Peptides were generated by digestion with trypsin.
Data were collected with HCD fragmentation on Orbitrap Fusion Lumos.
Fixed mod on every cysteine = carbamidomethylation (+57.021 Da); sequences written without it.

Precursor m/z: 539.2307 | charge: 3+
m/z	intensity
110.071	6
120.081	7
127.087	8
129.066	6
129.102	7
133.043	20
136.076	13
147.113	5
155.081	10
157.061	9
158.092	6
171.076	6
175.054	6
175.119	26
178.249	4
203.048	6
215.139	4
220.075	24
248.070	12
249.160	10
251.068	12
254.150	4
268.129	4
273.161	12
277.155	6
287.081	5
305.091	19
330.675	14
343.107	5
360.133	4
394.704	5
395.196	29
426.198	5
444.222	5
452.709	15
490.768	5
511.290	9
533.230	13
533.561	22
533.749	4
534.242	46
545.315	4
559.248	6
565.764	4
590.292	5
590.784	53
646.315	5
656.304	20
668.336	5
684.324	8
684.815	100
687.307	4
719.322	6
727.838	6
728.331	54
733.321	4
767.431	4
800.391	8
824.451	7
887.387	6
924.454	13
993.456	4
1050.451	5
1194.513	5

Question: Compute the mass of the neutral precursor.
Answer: Neutral mass: 1614.670 Da; formula: (m/z − 1.00728) × 3.

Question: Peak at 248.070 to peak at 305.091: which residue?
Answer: Observed 57.021, residue mass 57.021, matched to glycine (G).

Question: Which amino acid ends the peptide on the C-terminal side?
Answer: R (arginine).

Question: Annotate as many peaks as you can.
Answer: y1 = 175.119; y4 = 545.315; y4^2+ = 273.161; y5^2+ = 330.675; y6^2+ = 395.196; y7^2+ = 452.709; y8^2+ = 534.242; y9^2+ = 590.784; y10^2+ = 656.304; y11^2+ = 684.815; y12^2+ = 728.331; b2 = 248.070; b3 = 305.091; y1-17 = 158.092; y7-17 = 887.387; y8-17 = 1050.451; y12-18^2+ = 719.322; b3-18 = 287.081; a1 = 133.043; a2 = 220.075; parent-18^3+ = 533.230; parent-17^3+ = 533.561; int. LY-28 = 249.160; int. LY = 277.155; immonium Y = 136.076

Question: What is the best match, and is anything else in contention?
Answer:
1) CSGMLYDQ(deam)DRVDR | 98%

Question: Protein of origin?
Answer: Cartilage intermediate layer protein 1 (CILP, O75339), residues 1010 to 1022.

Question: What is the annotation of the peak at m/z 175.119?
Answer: Peak m/z 175.119 -> y1: the last residue (R), charge 1+.